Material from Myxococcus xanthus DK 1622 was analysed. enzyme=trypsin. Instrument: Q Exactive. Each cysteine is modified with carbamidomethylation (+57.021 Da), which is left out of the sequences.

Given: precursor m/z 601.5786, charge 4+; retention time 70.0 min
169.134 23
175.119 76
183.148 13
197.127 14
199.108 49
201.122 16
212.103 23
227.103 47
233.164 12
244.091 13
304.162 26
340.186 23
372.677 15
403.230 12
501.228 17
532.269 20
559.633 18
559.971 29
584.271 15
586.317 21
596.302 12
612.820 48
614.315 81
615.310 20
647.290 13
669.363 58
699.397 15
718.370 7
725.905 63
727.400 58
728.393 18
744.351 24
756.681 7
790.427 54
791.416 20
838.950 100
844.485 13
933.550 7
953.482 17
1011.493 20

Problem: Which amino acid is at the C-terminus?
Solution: Arginine [R].

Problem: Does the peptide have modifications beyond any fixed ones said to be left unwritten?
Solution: The answer is no.

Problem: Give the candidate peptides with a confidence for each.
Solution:
- KNEEIIPELLGRPVAPDEVER, probability 99%

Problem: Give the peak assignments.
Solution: 169.134 int PV-CO, 175.119 y1, 197.127 int PV, 199.108 int PE-CO, 227.103 int PE, 244.091 int NE, 304.162 y2, 340.186 int IPE, 372.677 y6^2, 403.230 y3, 501.228 b4, 532.269 y4, 559.633 y15^3, 559.971 y15^3 13C, 586.317 a5, 596.302 b5-H2O, 612.820 y11^2, 614.315 b5, 647.290 y5, 669.363 y12^2, 725.905 y13^2, 727.400 b6, 744.351 y6, 790.427 y14^2, 838.950 y15^2, 953.482 b8

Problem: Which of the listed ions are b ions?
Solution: b4, b5, b6 and b8.

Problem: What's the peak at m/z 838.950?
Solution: m/z 838.950 is y15^2: the last 15 residues (PELLGRPVAPDEVER), charge 2+.